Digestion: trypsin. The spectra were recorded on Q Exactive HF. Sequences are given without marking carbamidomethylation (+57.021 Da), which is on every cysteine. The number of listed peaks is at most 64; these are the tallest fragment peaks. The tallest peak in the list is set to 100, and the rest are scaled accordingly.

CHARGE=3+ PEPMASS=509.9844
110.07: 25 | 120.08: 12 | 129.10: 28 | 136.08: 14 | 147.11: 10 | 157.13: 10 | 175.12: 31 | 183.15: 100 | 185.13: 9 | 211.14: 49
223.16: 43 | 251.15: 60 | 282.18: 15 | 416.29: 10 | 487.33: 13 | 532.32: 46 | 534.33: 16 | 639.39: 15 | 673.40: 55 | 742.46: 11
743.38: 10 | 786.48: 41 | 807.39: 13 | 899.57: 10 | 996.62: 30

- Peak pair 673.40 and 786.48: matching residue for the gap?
  The gap equals 113.08 and corresponds to leucine or isoleucine (L/I), which has a residue mass of 113.08.

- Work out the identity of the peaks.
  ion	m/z
immonium H	110.07
internal IA-CO	157.13
y1+	175.12
internal LP-CO	183.15
internal IA	185.13
internal LP	211.14
a2+	223.16
b2+	251.15
internal PIA	282.18
y3+	416.29
y4+	487.33
b5+	532.32
y10++	534.33
y12++	639.39
y6+	673.40
b7+	742.46
y7+	786.48
y8+	899.57
y9+	996.62

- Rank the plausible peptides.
    HLPIAPLLGEAIKR (99%)